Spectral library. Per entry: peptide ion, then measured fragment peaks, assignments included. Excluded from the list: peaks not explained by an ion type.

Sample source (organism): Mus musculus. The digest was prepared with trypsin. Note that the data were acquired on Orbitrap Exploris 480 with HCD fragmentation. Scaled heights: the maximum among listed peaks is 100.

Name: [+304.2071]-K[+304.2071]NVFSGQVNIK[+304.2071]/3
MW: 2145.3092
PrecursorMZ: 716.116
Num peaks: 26
305.2161 21 whole tag
369.2641 8 b_1++
426.2867 27 b_2++
451.3235 100 y_1
475.8212 41 b_3++
549.3568 28 b_4++
564.4086 39 y_2
592.8721 24 b_5++
621.3834 25 b_6++
678.4526 72 y_3
685.4133 59 b_7++
710.4412 8 p-NH3+++
734.9474 33 b_8++
737.5215 9 b_1
777.5219 30 y_4
791.9700 39 b_9++
848.5136 8 b_10++
851.5672 12 b_2
922.6381 8 a_3
950.6355 12 b_3
962.6027 15 y_6
1049.6345 20 y_7
1097.7107 9 b_4
1196.7047 17 y_8
1369.8218 12 b_7
1409.8207 7 y_10
ID confidence: 99%

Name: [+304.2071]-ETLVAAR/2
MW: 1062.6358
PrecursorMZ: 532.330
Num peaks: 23
157.1095 5 y_1-H2O
158.0935 21 y_1-NH3
175.1202 100 y_1
229.1312 20 y_2-NH3
246.1578 12 y_2
300.1687 11 y_3-NH3
305.2162 8 whole tag
314.2094 5 TLV internal
317.1953 11 y_3
385.2470 4 TLVA internal
399.2382 5 y_4-NH3
416.2645 10 y_4
434.2604 13 b_1
523.3240 4 p-H2O++
529.3493 7 y_5
535.3086 27 b_2
620.3984 9 a_3
630.3988 34 y_6
648.3932 64 b_3
719.4664 4 a_4
747.4633 33 b_4
818.5013 23 b_5
889.5392 5 b_6
ID confidence: 99%

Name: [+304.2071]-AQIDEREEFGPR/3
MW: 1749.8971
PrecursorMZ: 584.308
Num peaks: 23
120.0812 19 immonium F
158.0931 18 y_1-NH3
175.1195 42 y_1
255.1465 39 y_2-NH3
272.1728 19 y_2
305.2156 19 whole tag
312.1678 19 y_3-NH3
329.1947 24 y_3
376.2527 25 b_1
445.7290 10 y_7++
459.2372 8 y_4-NH3
476.2632 44 y_4
501.2456 15 y_8-H2O++
504.3133 29 b_2
510.2510 100 y_8++
514.2678 35 IDER internal
544.2385 9 EREE internal
605.3062 33 y_5
617.4002 9 b_3
638.3303 9 b_8++
732.4237 45 b_4
734.3501 25 y_6
1117.4952 11 y_9-NH3
ID confidence: 99%